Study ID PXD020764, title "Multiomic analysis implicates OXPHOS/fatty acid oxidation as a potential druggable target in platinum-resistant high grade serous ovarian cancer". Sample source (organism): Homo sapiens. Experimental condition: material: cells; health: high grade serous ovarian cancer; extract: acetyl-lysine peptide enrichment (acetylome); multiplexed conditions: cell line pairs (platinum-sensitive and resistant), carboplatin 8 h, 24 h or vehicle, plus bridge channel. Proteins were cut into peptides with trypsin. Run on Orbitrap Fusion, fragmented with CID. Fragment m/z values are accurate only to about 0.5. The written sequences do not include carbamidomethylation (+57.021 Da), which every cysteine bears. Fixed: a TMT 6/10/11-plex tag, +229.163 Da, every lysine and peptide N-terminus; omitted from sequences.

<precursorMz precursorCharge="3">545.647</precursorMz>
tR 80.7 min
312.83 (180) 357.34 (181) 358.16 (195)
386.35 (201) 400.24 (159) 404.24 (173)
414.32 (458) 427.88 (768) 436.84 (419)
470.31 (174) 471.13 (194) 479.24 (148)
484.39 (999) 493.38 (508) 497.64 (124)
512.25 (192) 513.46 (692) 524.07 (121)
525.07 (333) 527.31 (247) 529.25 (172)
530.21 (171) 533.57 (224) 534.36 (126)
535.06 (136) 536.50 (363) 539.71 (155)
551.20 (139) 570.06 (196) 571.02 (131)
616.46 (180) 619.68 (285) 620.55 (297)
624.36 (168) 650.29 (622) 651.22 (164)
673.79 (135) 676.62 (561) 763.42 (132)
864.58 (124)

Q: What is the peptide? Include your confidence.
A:
#1 SHAVFTIVFTQR, 0.99

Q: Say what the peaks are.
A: 484.39 = b7-H2O^2 | 427.88 = b6-H2O^2 | 650.29 = y5 | 493.38 = b7^2 | 436.84 = b6^2 | 525.07 = b3 | 386.35 = b5^2 | 616.46 = b9^2 | 312.83 = b4^2 | 404.24 = y3 | 624.36 = b4 | 651.22 = y5 M+1 | 539.71 = p-H2O^3 | 551.20 = y4 | 763.42 = y6 | 864.58 = y7

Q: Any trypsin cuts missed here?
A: The peptide contains none.

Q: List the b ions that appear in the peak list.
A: b3, b4, b5, b6, b7 and b9.

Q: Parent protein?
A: Kinesin-like protein KIF1C (KIF1C, O43896), residues 217 to 228.

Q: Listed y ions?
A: y3, y4, y5, y6 and y7.